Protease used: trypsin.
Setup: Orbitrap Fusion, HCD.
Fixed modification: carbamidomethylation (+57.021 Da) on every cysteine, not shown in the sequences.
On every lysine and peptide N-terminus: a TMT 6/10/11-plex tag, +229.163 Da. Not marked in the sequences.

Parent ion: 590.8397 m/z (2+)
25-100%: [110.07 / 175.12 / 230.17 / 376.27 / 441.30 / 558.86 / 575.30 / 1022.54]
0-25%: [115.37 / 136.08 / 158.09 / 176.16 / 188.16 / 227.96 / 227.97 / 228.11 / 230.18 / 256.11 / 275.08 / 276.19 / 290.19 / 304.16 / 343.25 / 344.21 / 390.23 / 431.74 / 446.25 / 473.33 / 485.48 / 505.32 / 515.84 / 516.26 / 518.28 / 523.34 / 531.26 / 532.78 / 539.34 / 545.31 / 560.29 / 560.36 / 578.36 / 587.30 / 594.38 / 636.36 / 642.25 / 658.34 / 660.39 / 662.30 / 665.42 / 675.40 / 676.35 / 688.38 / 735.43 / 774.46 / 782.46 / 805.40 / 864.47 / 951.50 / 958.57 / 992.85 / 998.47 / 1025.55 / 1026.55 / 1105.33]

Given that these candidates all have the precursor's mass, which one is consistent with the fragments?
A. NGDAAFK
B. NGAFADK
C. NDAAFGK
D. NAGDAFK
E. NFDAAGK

A (NGDAAFK).

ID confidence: 99%
Fragment ions:
- 230.17: intact tag
- 344.21: b1
- 376.27: y1
- 516.26: b3
- 523.34: y2
- 587.30: b4
- 594.38: y3
- 658.34: b5
- 665.42: y4
- 805.40: b6